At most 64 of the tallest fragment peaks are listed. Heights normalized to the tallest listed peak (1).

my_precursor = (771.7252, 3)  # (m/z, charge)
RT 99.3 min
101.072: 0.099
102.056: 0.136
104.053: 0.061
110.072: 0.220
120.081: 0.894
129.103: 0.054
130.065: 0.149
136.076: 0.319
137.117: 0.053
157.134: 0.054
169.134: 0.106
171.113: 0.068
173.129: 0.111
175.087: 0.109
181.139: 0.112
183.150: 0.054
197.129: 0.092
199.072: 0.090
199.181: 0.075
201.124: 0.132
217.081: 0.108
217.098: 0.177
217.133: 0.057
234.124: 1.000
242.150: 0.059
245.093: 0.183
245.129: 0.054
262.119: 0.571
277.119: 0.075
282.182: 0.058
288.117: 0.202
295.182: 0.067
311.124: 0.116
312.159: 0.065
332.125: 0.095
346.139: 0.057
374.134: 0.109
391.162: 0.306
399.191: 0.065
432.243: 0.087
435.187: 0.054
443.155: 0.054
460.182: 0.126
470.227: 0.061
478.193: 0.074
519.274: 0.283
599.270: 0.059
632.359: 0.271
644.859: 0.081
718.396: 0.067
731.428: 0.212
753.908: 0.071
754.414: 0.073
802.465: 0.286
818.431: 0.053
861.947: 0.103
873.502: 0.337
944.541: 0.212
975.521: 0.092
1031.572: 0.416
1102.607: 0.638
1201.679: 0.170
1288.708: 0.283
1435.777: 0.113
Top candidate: NFESLSEAFSVASAAAVLSHNR(+6)
Reliability: confident, 99%
Chemical formula: C94[13C]6H155N29O34
Theoretical neutral mass: 2312.1493 Da
Precursor mass error: +2.0 ppm
Bonds covered: 20 of 21
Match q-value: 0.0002
Protein match: Dolichyl-diphosphooligosaccharide--protein glycosyltransferase subunit 2 (RPN2, P04844)
Protein's organism: Homo sapiens
Stretches of unproven order: N1-F2
What each peak is: 102.056 immonium E; 110.072 immonium H; 120.081 immonium F; 171.113 VA internal; 173.129 SL-CO internal; 181.139 y1; 199.072 ES-H2O internal; 201.124 SL internal; 217.081 ES internal; 234.124 a2; 242.150 AAV internal; 245.093 b2-NH3; 262.119 b2; 277.119 FE internal; 288.117 SEA internal; 295.182 y2; 374.134 b3-NH3; 391.162 b3; 432.243 y3; 435.187 SEAF internal; 460.182 b4-H2O; 478.193 b4; 519.274 y4; 632.359 y5; 644.859 y13++; 718.396 y14++; 731.428 y6; 753.908 y15++; 754.414 y15++ isotope; 802.465 y7; 818.431 y16++; 861.947 y17++; 873.502 y8; 944.541 y9; 1031.572 y10; 1102.607 y11; 1201.679 y12; 1288.708 y13; 1435.777 y14

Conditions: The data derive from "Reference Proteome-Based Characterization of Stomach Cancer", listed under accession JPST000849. The sample under study is from Homo sapiens. Experimental condition: strain: SNU-1; material: cells; health: stomach cancer; fraction: fraction 7. The peptides come from proteins digested with trypsin. Tandem mass spectra were obtained on Q Exactive by means of HCD fragmentation.